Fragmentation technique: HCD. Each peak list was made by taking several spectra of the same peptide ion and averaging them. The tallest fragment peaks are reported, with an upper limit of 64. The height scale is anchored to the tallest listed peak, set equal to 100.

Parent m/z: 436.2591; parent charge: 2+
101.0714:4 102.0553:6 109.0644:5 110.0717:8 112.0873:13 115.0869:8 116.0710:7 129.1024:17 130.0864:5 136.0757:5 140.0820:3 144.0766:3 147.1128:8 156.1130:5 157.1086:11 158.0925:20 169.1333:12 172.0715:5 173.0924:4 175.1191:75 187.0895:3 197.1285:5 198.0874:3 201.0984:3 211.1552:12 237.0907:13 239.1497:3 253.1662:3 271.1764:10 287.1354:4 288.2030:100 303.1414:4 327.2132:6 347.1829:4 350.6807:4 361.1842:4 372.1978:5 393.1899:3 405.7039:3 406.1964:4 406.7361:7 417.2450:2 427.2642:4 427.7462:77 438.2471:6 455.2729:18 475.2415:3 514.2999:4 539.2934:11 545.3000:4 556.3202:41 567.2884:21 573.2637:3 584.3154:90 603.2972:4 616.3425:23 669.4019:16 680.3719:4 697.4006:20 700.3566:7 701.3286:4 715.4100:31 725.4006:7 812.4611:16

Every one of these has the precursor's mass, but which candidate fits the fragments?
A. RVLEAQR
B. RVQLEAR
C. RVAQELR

RVAQELR, labeled C. Matched b and y ions by option: 4 for A, 4 for B and 10 for C.

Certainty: 0.99
Annotation:
- 175.1191: y1
- 288.2030: y2
- 417.2450: y3
- 545.3000: y4
- 616.3425: y5
- 715.4100: y6
- 327.2132: b3
- 455.2729: b4
- 584.3154: b5
- 697.4006: b6
- 157.1086: y1-18
- 158.0925: y1-17
- 271.1764: y2-17
- 239.1497: b2-17
- 438.2471: b4-17
- 567.2884: b5-17
- 680.3719: b6-17
- 556.3202: a5
- 669.4019: a6
- 427.7462: p-17^2+
- 101.0714: imm Q
- 102.0553: imm E
- 112.0873: imm R-17